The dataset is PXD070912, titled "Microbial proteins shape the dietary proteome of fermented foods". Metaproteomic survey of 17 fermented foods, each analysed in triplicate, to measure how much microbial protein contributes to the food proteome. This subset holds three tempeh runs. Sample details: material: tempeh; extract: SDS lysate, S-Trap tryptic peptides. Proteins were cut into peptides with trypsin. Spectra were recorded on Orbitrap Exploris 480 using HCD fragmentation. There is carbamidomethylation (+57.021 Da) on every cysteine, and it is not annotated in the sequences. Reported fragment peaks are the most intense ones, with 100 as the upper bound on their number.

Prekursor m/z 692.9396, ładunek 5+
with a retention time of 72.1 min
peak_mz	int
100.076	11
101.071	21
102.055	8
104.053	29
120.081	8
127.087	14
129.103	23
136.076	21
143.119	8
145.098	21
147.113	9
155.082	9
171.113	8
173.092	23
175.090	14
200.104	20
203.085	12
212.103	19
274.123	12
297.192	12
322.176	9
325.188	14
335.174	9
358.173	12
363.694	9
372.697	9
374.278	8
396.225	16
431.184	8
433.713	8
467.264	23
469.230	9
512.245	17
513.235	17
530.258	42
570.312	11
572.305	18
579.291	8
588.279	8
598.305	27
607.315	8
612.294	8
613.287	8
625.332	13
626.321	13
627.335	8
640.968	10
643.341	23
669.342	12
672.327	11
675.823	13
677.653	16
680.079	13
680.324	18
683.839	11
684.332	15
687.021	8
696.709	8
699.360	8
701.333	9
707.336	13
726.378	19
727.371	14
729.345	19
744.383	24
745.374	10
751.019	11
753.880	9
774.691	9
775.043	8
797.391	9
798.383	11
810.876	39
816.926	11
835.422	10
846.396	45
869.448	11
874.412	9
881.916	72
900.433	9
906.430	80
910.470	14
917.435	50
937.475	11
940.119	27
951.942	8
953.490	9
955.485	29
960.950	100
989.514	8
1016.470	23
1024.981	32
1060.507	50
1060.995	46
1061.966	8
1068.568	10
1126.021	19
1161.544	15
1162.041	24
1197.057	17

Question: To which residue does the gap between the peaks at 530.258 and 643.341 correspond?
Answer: The interval measures 113.083 and matches leucine or isoleucine (L/I), residue mass 113.084.

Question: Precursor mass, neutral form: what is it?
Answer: 3459.662 Da, where the mass equals 5 times (m/z − 1.00728).

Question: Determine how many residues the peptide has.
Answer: Length: 34 residues.

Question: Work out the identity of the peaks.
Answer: y1 147.113; y3 374.278; y7 869.448; y9++ 579.291; y11++ 672.327; y12++ 729.345; y13++ 810.876; y14++ 846.396; y15++ 881.916; y15+++ 588.279; y16++ 917.435; y17++ 960.950; y17+++ 640.968; y18++ 1024.981; y19++ 1060.507; y19+++ 707.336; y20++ 1126.021; y20+++ 751.019; y21++ 1161.544; y21+++ 774.691; y22++ 1197.057; y22+++ 798.383; y26+++ 906.430; y27+++ 940.119; b2 173.092; b5 431.184; b6 530.258; b7 643.341; b8 744.383; b11 955.485; b12 1068.568; y1-H2O 129.103; y17-H2O++ 951.942; y18-NH3++ 1016.470; b2-H2O 155.082; b3-H2O 212.103; b6-H2O 512.245; b6-NH3 513.235; b7-H2O 625.332; b7-NH3 626.321; b8-H2O 726.378; b8-NH3 727.371; b11-H2O 937.475; a2 145.098; internal GL-CO 143.119; internal GL 171.113; internal AM-CO 175.090; internal AQ 200.104; internal AM 203.085; internal AAM 274.123; internal PGGL 325.188; internal GSNV 358.173; internal PGGLA 396.225; internal PGGLAA 467.264; imm. Q 101.071; imm. M 104.053; imm. Y 136.076; y21++ isotope 1162.041

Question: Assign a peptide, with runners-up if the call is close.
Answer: {"ATGSNVITPGGLAAMAQSAAAYNADCKHDQDKVK": "very strong, 99%"}

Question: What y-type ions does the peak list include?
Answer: y1, y3, y7, y9, y11, y12, y13, y14, y15, y16, y17, y18, y19, y20, y21, y22, y26 and y27.